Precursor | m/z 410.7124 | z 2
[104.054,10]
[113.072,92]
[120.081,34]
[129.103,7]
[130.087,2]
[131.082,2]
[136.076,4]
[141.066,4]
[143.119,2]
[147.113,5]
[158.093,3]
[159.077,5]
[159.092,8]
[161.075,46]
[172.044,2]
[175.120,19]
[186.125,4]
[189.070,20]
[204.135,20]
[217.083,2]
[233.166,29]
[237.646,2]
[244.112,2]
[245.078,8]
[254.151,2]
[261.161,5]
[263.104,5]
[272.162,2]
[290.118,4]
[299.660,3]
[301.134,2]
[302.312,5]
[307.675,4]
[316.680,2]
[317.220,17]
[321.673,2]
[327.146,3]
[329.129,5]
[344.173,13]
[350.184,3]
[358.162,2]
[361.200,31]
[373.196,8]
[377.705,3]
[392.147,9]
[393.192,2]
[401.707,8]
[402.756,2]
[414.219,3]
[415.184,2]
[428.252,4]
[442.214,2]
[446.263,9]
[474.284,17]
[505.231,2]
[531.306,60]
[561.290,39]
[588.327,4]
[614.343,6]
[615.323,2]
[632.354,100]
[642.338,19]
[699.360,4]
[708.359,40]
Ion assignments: 104.054 = Imm-M, 131.082 = TG-CO internal, 141.066 = TG-H2O internal, 158.093 = y1-NH3, 159.077 = TG internal, 159.092 = Imm-W, 161.075 = a2, 175.120 = y1, 189.070 = b2, 254.151 = TGI-H2O internal, 272.162 = TGI internal, 290.118 = b3, 307.675 = y5-H2O²⁺, 316.680 = y5²⁺, 329.129 = b4-H2O, 344.173 = y2-NH3, 361.200 = y2, 373.196 = y6-H2O²⁺, 401.707 = p-H2O²⁺, 442.214 = b5-H2O, 474.284 = y3, 531.306 = y4, 614.343 = y5-H2O, 615.323 = y5-NH3, 632.354 = y5
Assignment: GMTGIWR
Assignment confidence: firm
PTMs: none
Formula: C36H57N11O9S
Monoisotopic mass: 819.4061 Da
Matched intensity: 49%
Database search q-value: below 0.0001
Taxon: Bos taurus

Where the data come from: The sample material stems from Bos taurus. The study tests whether a physiologically relevant residual level of MEHP (20 nM) during in vitro maturation of bovine oocytes alters the oocytes and the blastocysts derived from them. The oocytes were matured with or without MEHP for 22 h, and a feasibility proteomic comparison was made on pools of 200 mature oocytes per group (control and MEHP). The protease used was trypsin. Acquisition instrument: Q Exactive.